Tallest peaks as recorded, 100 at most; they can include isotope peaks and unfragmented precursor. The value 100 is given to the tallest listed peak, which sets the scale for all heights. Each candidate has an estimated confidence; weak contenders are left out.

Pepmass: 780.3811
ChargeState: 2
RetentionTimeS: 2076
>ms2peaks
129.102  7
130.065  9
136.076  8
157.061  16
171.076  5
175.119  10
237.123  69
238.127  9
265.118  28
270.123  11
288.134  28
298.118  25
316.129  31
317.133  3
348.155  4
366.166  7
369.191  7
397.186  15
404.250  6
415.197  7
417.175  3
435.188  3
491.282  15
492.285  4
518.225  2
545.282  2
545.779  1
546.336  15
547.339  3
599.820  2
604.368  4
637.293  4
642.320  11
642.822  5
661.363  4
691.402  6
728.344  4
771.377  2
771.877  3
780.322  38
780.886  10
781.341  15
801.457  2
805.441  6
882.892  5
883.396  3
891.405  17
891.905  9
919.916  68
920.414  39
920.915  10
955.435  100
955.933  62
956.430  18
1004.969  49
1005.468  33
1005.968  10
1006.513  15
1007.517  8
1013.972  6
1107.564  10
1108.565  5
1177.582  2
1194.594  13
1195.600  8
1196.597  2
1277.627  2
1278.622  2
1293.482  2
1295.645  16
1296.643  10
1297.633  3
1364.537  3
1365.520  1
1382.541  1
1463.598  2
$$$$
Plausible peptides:
1. TYTSTSNNSISGSLK (0.99)
Molecular formula: C64H106N18O27; Mass error: +0.1 ppm; Intensity explained: 28%; Backbone bonds with an ion: 9 of 14; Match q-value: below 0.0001; Protein: Protein AF-10 (Mllt10, O54826); Position in protein: 266-280; Protein's organism: Mus musculus; Precursor neutral mass: 1558.748 Da
Labelled peaks:
129.102: y1-H2O+
136.076: immonium Y
237.123: a2+
238.127: a2+ M+1
265.118: b2+
348.155: b3-H2O+
366.166: b3+
404.250: y4+
417.175: int. TSNN
435.188: b4-H2O+
491.282: y5+
492.285: y5+ M+1
545.282: y11-H2O++
545.779: y11-H2O++ M+1
604.368: y6+
691.402: y7+
771.377: p-H2O++
771.877: p-H2O++ M+1
805.441: y8+
1006.513: y10+
1007.517: y10+ M+1
1107.564: y11+
1108.565: y11+ M+1
1194.594: y12+
1195.600: y12+ M+1
1196.597: y12+ M+2
1277.627: y13-H2O+
1278.622: y13-NH3+
1295.645: y13+
1296.643: y13+ M+1

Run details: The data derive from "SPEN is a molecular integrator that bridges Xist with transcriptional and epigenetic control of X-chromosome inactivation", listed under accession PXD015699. The biological material was derived from Mus musculus. Sample conditions: material: nuclear extract; extract: GFP-trap immunoprecipitate. For digestion, trypsin was used. How were the spectra acquired? On Q Exactive HF-X, using HCD.